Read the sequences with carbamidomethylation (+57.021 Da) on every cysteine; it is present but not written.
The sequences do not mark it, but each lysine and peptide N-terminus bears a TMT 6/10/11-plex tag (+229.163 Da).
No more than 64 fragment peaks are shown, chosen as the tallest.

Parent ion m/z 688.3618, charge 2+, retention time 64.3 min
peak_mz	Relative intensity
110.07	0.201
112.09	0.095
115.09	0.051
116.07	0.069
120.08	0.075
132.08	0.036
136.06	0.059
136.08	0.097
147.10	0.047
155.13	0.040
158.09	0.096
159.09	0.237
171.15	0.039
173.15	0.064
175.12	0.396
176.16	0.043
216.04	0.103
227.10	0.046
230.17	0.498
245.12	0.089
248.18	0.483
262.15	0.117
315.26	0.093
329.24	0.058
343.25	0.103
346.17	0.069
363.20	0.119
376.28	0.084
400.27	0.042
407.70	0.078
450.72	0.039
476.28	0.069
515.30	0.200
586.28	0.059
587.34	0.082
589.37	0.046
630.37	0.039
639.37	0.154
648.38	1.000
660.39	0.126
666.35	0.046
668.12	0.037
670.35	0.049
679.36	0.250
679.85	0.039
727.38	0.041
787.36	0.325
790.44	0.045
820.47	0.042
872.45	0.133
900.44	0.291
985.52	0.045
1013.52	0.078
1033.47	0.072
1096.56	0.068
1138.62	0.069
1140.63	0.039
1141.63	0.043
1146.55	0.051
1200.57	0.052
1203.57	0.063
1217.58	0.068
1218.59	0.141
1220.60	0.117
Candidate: LY[Phospho]SNLLTSR (0.99)
Monoisotopic mass: 1374.7111 Da
Share of listed intensity explained: 46%
Backbone bonds with an ion: 7 of 8
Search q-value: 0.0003
Protein: Semaphorin-6D (SEMA6D, Q8NFY4)
Residues: 737-745
Taxon: Homo sapiens
Neutral mass: 1374.709 Da
Residues the ladder does not order: S3-N4
What each peak is: {"112.09": "imm R-NH3", "136.08": "imm Y", "158.09": "y1-NH3", "175.12": "y1", "216.04": "imm Y(ph)", "230.17": "cleaved tag", "245.12": "y2-NH3", "262.15": "y2", "315.26": "a1", "343.25": "b1", "346.17": "y3-NH3", "363.20": "y3", "476.28": "y4", "586.28": "b2", "589.37": "y5", "639.37": "prec-H3PO4++", "679.36": "prec-H2O++", "679.85": "prec-NH3++", "787.36": "b4", "790.44": "y7", "872.45": "a5", "900.44": "b5", "985.52": "a6", "1013.52": "b6", "1033.47": "y8", "1096.56": "b7-H2O"}

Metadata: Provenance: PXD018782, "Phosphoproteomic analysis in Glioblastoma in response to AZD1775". Sample from Homo sapiens. The study characterises how the WEE1 inhibitor AZD1775 changes tyrosine and motif-specific serine/threonine phosphorylation in glioblastoma patient-derived xenograft lines. Tumour tissue samples were TMT-labelled and multiplexed, then phosphopeptides were enriched and measured by LC-MS/MS, so each run holds several treatment conditions. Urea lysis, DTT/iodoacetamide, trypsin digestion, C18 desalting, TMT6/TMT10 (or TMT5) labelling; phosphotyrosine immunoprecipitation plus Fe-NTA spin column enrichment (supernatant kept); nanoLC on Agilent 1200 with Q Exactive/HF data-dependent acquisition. Conditions of this sample: strain: patient-derived xenograft line GBM12; material: glioblastoma xenograft tumour tissue; health: glioblastoma; method: TMT10plex labelling. Proteolysis: trypsin. Fragment ions were generated by HCD.